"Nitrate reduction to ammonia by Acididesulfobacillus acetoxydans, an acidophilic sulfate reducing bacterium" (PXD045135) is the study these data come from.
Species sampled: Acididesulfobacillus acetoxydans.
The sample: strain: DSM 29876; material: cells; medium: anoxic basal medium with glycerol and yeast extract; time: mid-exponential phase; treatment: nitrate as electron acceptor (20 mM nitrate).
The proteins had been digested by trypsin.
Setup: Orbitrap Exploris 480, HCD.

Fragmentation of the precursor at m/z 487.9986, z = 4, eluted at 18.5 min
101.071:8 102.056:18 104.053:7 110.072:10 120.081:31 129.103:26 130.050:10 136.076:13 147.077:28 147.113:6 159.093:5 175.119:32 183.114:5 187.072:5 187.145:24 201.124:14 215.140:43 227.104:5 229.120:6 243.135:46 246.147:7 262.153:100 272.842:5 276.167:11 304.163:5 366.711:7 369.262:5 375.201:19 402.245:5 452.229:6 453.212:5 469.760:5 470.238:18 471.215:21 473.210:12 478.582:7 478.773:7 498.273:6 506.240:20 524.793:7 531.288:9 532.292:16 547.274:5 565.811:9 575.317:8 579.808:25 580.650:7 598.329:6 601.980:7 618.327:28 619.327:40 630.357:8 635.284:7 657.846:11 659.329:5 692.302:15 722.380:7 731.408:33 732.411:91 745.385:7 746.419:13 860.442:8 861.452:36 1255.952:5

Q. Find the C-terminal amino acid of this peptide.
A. Arginine, i.e. R.

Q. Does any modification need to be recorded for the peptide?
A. No modifications to list.

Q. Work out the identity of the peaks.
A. y1 (175.119); y2 (304.163); y3 (375.201); y4 (506.240); y5 (635.284); y6 (692.302); b8^2+ (498.273); b9^2+ (579.808); b11^2+ (657.846); b12^2+ (722.380); imm(E) (102.056); imm(M) (104.053); imm(H) (110.072); imm(Y) (136.076)

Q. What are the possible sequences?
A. RLEKHPYAYVGEMAER
Estimated confidence: confident
Alternatives: -

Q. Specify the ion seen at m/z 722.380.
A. At m/z 722.380: b12^2+, corresponding to the first 12 residues (RLEKHPYAYVGE), charge 2+.